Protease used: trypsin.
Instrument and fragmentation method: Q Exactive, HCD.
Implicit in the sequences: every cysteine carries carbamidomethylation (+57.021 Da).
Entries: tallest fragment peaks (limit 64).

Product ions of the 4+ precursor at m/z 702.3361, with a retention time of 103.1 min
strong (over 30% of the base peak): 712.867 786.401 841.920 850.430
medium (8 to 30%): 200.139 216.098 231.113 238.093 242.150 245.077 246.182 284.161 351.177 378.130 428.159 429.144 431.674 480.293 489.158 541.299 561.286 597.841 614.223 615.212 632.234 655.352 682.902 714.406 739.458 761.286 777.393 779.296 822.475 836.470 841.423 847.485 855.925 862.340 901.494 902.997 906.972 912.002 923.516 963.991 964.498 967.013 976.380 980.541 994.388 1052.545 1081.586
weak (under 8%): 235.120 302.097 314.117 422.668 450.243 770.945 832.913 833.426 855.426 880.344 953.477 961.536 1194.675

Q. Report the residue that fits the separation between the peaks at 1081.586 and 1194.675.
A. Measured gap 113.089 versus residue mass 113.084: a match to leucine or isoleucine (L/I).

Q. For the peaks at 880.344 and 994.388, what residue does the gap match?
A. The gap amounts to 114.044; the matching residue is asparagine (N) at residue mass 114.043.

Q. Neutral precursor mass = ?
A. 2805.315 Da, i.e. (m/z − 1.00728) × 4.

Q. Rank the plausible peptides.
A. {"QMADEGFTNIQFDDLTGTWRPHVK": "very strong, 99%"}

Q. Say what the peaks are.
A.
- y(13)(2+), 786.401
- y(14)-NH3(2+), 841.920
- y(14)(2+), 850.430
- y(12)(2+), 712.867
- y(14)-H2O(2+), 841.423
- y(8), 980.541
- y(10)(2+), 597.841
- y(11)(2+), 655.352
- y(9), 1081.586
- b(6), 632.234
- y(4), 480.293
- b(9)-H2O, 976.380
- int. TN, 216.098
- y(15)(2+), 906.972
- b(7), 779.296
- b(9), 994.388
- y(16)(2+) iso1, 964.498
- b(6)-H2O, 614.223
- int. FDD, 378.130
- b(6)-NH3, 615.212
- y(16)(2+), 963.991
- y(13)-H2O(2+), 777.393
- b(4)-NH3, 429.144
- y(6), 822.475
- b(7)-H2O, 761.286
- b(8)-H2O, 862.340
- b(4)-H2O, 428.159
- y(9)(2+), 541.299
- y(2), 246.182
- int. DE, 245.077
- y(7), 923.516
- int. IQ, 242.150
- int. PH, 235.120
- b(3)-NH3, 314.117
- int. DEG, 302.097
- b(8), 880.344
- y(10), 1194.675